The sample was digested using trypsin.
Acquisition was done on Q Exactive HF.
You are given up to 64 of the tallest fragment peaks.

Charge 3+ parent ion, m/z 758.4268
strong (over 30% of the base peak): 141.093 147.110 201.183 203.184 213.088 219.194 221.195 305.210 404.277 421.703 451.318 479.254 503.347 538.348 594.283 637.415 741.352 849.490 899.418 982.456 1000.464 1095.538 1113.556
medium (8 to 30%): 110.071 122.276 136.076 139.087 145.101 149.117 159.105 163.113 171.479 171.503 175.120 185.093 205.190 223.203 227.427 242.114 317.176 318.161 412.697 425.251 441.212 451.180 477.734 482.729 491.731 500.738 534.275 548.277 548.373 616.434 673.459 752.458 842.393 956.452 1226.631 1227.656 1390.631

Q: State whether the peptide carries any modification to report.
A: Yes, it carries an iTRAQ 8-plex tag on the N-terminus, propionamide on C1 and an iTRAQ 8-plex tag on K15.

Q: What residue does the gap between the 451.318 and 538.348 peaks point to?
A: The gap equals 87.030 and corresponds to serine (S), which has a residue mass of 87.032.

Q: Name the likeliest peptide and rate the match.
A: (itraq8)-C(pam)DFTGTLIVVPDVSK(itraq8) (fairly high, 90%)

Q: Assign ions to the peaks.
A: 982.456 -> b6-H2O, 849.490 -> y5, 213.088 -> internal PD, 1113.556 -> b7, 1000.464 -> b6, 538.348 -> y2, 451.318 -> y1, 594.283 -> b2, 305.210 -> tag ion, 1095.538 -> b7-H2O, 741.352 -> b3, 479.254 -> b1, 899.418 -> b5, 637.415 -> y3, 1226.631 -> b8, 425.251 -> y5²⁺, 185.093 -> internal PD-CO, 842.393 -> b4

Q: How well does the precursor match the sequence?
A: That is an error of -0.6 ppm, since the calculated m/z is 758.4272.